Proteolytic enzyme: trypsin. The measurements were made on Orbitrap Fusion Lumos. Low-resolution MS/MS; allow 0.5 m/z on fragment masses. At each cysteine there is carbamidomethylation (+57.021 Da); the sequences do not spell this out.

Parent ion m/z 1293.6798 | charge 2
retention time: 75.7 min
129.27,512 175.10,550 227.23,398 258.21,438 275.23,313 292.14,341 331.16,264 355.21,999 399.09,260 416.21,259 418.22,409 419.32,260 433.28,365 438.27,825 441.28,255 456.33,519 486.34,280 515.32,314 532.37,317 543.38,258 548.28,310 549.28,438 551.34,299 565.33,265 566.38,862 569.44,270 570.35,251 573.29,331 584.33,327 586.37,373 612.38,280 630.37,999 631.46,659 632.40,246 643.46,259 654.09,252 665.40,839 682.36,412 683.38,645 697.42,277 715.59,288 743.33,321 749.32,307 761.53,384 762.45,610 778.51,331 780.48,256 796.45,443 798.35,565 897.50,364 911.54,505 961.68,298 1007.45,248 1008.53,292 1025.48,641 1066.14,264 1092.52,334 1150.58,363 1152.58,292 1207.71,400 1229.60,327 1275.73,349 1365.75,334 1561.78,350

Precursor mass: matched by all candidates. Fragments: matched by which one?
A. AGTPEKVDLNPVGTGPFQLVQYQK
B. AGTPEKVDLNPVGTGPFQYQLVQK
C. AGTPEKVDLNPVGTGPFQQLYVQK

Answer: A (AGTPEKVDLNPVGTGPFQLVQYQK). Matching the b and y ions to the spectrum gives 19 for A, 15 for B and 15 for C.

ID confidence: very high
What each peak is: 566.38 (y4); 665.40 (y5); 438.27 (y3); 683.38 (b7); 1025.48 (b10); 798.35 (b8); 456.33 (b5); 911.54 (b9); 1207.71 (y10); 1150.58 (y9); 1561.78 (y14); 1365.75 (y12); 778.51 (y6); 1229.60 (y22^2); 584.33 (b6); 275.23 (y2); 548.28 (y4-H2O); 961.68 (b19^2); 1008.53 (b10-NH3); 1066.14 (y19^2 or b21-H2O^2); 780.48 (b8-H2O); 1007.45 (b10-H2O)